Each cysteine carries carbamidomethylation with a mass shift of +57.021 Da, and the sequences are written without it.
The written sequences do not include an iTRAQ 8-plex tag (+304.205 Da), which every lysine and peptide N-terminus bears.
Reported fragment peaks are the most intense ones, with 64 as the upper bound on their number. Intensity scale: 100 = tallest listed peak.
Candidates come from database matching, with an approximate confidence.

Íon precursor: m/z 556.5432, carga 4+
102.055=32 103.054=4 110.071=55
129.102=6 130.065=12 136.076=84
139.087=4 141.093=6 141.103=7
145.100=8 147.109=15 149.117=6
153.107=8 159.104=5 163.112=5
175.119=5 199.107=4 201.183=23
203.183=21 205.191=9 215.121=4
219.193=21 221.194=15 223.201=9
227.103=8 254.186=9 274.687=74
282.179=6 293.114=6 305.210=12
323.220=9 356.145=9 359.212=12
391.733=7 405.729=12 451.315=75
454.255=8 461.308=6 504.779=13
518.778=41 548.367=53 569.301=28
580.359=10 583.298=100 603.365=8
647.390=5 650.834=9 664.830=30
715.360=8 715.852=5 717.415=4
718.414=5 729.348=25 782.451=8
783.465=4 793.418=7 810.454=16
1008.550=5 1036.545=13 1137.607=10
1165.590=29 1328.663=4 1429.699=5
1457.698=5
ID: RWYPEEYEFAPK, secure, 99%
PTMs: only the fixed ones; Precursor mass error: -8.3 ppm; Share of listed intensity explained: 63%; Backbone bonds with an ion: 10 of 11; Measured neutral mass: 2222.144 Da
Fragment annotation: y1 451.32; y2 548.37; y2²⁺ 274.69; b1 461.31; b2 647.39; b3 810.45; b3²⁺ 405.73; b4²⁺ 454.26; b5 1036.55; b5²⁺ 518.78; b6 1165.59; b6²⁺ 583.30; b7 1328.66; b7²⁺ 664.83; b8 1457.70; b8²⁺ 729.35; b3-NH3 793.42; a3 782.45; a5 1008.55; a8 1429.70; int PE-CO 199.11; int PE 227.10; int EY 293.11; int PEE 356.15; imm E 102.06; imm Y 136.08; tag ion 305.21

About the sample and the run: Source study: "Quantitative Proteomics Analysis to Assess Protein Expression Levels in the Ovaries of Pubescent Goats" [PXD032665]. Sample: Capra hircus. The sample: strain: Anhui white goat; material: ovary; itraq mix: prepubertal and pubertal ovaries. Proteolysis was carried out with trypsin. Spectra from Q Exactive HF.